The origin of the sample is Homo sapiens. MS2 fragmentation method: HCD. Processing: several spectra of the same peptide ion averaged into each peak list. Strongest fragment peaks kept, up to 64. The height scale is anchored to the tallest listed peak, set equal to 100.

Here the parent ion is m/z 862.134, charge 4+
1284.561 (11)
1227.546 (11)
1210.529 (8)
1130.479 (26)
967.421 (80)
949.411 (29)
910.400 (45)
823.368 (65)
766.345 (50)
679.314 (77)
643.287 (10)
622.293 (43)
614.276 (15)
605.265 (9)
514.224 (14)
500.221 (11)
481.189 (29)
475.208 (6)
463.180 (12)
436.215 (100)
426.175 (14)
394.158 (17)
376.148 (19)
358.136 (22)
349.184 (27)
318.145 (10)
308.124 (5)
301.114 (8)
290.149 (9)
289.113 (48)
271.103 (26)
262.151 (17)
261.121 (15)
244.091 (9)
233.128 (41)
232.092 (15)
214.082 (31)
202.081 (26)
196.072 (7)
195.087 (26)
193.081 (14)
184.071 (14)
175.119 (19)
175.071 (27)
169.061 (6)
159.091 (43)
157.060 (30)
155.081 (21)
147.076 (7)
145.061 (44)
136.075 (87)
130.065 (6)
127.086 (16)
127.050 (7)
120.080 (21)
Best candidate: SGQSPSPSRGRHGSGSGQSSSYSPYGSGSGWSSSR
Estimated confidence: 90%
Theoretical neutral mass: 3444.5064 Da; Share of listed intensity explained: 78%; Protein match: Hornerin (HRNR, Q86YZ3); Organism: Homo sapiens; Stretches of unproven order: S1-G2, Q3-S23
Peak identities: 127.050 b2-H2O, 136.075 immonium Y, 145.061 b2, 147.076 SS-CO internal, 157.060 SS-H2O internal, 159.091 immonium W, 175.071 SS internal, 175.119 y1, 184.071 GSG-H2O internal, 195.087 HG internal, 202.081 GSG internal, 214.082 SGS-H2O internal, 232.092 SGS internal, 233.128 PY-CO internal, 261.121 PY internal, 262.151 y2, 289.113 GSGS internal, 308.124 YGS internal, 318.145 PYG internal, 349.184 y3, 436.215 y4, 475.208 y10-H2O++, 605.265 y5-NH3, 614.276 y12++, 622.293 y5, 679.314 y6, 766.345 y7, 823.368 y8, 910.400 y9, 949.411 y10-H2O, 967.421 y10, 1130.479 y11, 1227.546 y12